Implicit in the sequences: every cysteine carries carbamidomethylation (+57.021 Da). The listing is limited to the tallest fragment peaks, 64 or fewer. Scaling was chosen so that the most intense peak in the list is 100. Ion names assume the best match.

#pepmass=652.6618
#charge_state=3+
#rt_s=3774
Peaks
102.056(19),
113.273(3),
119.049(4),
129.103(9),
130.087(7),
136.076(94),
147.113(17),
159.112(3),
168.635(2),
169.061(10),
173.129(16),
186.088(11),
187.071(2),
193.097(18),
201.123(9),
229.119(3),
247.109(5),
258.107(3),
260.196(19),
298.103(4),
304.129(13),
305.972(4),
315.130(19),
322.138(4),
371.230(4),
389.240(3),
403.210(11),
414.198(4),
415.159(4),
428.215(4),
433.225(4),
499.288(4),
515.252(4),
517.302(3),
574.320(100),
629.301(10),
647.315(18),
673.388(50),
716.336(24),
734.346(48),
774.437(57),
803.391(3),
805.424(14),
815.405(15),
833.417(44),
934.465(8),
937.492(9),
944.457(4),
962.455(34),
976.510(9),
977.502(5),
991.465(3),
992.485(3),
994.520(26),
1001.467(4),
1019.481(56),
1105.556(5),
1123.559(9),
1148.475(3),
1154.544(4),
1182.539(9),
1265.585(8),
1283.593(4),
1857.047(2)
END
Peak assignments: a1 = 102.056, y1-H2O = 129.103, y1-NH3 = 130.087, immonium Y = 136.076, y1 = 147.113, EG-H2O internal = 169.061, TV-CO internal = 173.129, GQ internal = 186.088, EG internal = 187.071, TV internal = 201.123, VE internal = 229.119, QE internal = 258.107, y2 = 260.196, GYT-H2O internal = 304.129, GQE internal = 315.130, GYT internal = 322.138, y3-H2O = 371.230, y3 = 389.240, VGQE internal = 414.198, GQEI internal = 428.215, b3 = 433.225, y4-H2O = 499.288, y4 = 517.302, y5 = 574.320, b5-H2O = 629.301, b5 = 647.315, y6 = 673.388, b6-H2O = 716.336, b6 = 734.346, y7 = 774.437, a7 = 805.424, b7-H2O = 815.405, b7 = 833.417, a8 = 934.465, y8 = 937.492, b8-H2O = 944.457, b8 = 962.455, y9-H2O = 976.510, y9-NH3 = 977.502, y9 = 994.520, b9-H2O = 1001.467, b9 = 1019.481, y10-H2O = 1105.556, y10 = 1123.559, a10 = 1154.544, b10 = 1182.539, b11-H2O = 1265.585, b11 = 1283.593
Match: EFRVDSVEGYTVGQEIK
Match probability: 0.99
Calculated mass: 1954.9636 Da | Mass error: -0.0 ppm | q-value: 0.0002 | Protein: Large ribosomal subunit protein uL3 (rplC, Q18CG0) | Position in protein: 80-96 | Species: Clostridioides difficile | Measured neutral mass: 1954.964 Da

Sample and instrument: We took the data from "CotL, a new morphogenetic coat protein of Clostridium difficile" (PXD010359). Sample: Clostridioides difficile 630. Recorded for this sample: strain: 630; material: spores; extract: total spore proteins, urea 8 M. The peptides result from digestion with trypsin. Instrument and fragmentation method: Q Exactive HF, HCD.